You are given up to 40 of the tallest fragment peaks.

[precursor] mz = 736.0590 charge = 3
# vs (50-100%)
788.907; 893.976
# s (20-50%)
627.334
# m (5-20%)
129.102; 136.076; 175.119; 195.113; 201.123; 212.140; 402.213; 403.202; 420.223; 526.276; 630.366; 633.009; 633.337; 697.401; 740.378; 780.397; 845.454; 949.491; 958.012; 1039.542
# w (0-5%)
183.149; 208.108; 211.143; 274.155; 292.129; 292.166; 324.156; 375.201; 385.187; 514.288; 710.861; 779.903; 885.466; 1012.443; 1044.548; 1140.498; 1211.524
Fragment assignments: 175.12 y1 +R; 697.40 y6; 514.29 y9^2 +SSR; 627.33 y11^2 +PE; 740.38 y13^2 +PE; 788.91 y14^2 +P; 845.45 y15^2 +L; 893.98 y16^2 +P; 958.01 y17^2 +Q; 1039.54 y18^2 +Y; 292.17 b2 +KY; 420.22 b3 +Q; 630.37 b5 +PL; 779.90 y14-18^2; 780.40 y14-17^2; 885.47 y16-17^2; 949.49 y17-17^2; 274.16 b2-18; 402.21 b3-18; 403.20 b3-17; 183.15 int. PL-28; 195.11 int. PP; 201.12 int. LS; 211.14 int. PL; 292.13 int. YQ; 324.16 int. PPE; 136.08 Y immonium
Assignment: KYQPLPPEPESSRPPLSQR (prob. 99%)
Share of listed intensity explained: 84%
Backbone bonds with an ion: 10 of 18
Neutral mass: 2205.155 Da

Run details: Conditions of this sample: run type: standard. Fragmented by HCD. No biological sample was used; the peptides were synthesised.